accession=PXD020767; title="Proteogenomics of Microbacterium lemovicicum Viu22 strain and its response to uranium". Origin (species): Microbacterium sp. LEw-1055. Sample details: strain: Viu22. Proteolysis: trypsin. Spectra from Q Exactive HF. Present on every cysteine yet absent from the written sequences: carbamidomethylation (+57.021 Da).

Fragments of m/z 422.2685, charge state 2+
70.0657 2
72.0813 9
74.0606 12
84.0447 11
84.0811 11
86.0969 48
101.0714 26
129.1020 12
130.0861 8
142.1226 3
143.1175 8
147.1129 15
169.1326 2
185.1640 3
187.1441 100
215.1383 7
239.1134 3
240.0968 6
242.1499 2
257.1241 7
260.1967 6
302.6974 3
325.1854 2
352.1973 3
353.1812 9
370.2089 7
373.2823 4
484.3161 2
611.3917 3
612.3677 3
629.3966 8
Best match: TLQQLLK - high, 98%
Formula: C38H70N10O11 | Calculated mass: 842.5226 Da | Intensity explained: 85% | Order not shown by the fragments: T1-L2
Annotation: [(74.0606, "a1"), (84.0447, "Imm-Q-NH3"), (84.0811, "Imm-K-NH3"), (86.0969, "Imm-L/I"), (101.0714, "Imm-Q"), (129.1020, "y1-H2O"), (130.0861, "y1-NH3"), (147.1129, "y1"), (187.1441, "a2"), (215.1383, "b2"), (242.1499, "int LQ"), (257.1241, "int QQ"), (260.1967, "y2"), (325.1854, "b3-H2O"), (370.2089, "int LQQ"), (373.2823, "y3"), (484.3161, "y4-NH3"), (612.3677, "y5-NH3"), (629.3966, "y5")]